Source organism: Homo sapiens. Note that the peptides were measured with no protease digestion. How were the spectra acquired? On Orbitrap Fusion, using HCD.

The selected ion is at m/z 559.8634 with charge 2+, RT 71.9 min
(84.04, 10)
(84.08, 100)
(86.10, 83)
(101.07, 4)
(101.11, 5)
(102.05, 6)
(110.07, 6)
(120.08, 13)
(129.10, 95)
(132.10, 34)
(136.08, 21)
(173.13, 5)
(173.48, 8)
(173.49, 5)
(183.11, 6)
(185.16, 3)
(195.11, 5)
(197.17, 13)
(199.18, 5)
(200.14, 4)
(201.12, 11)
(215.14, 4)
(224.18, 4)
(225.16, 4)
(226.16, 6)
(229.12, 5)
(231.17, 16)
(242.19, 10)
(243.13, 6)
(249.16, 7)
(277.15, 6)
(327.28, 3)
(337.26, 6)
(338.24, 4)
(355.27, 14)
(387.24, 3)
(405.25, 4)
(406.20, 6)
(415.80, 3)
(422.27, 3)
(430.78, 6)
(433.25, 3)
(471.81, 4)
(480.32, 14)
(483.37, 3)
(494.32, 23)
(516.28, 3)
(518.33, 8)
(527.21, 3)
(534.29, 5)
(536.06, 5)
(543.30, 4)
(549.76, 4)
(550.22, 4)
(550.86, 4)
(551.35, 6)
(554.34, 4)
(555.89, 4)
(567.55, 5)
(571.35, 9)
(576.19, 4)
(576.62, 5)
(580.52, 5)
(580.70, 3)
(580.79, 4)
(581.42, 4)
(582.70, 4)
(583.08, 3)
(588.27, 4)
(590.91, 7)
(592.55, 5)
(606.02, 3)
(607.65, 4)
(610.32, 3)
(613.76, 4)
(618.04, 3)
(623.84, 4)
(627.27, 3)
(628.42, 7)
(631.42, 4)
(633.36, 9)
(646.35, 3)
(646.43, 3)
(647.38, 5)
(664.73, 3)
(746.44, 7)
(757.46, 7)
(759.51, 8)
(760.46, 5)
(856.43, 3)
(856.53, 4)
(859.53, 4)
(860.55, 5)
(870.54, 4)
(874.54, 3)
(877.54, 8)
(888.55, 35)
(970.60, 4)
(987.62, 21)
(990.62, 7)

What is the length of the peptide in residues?
Number of residues: 9.

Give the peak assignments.
84.08 = immonium K-NH3; 86.10 = immonium L/I; 888.55 = b7; 132.10 = y1; 494.32 = b8++; 136.08 = immonium Y; 987.62 = b8; 231.17 = y2; 355.27 = b3; 242.19 = b2; 84.04 = immonium E-H2O; 877.54 = y7; 759.51 = b6; 518.33 = LLKY internal; 746.44 = y6-H2O; 990.62 = y8; 628.42 = b5-H2O; 406.20 = YIE internal; 551.35 = parent-NH3++; 102.05 = immonium E; 337.26 = b3-H2O; 534.29 = KYIE internal; 101.11 = a1; 224.18 = b2-H2O; 405.25 = LKY internal; 859.53 = y7-H2O; 225.16 = b2-NH3; 550.86 = parent-H2O++; 970.60 = b8-NH3; 870.54 = b7-H2O; 338.24 = b3-NH3; 646.43 = b5; 483.37 = b4; 327.28 = a3

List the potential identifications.
#1 KLLKYIEVI (prob. 0.99)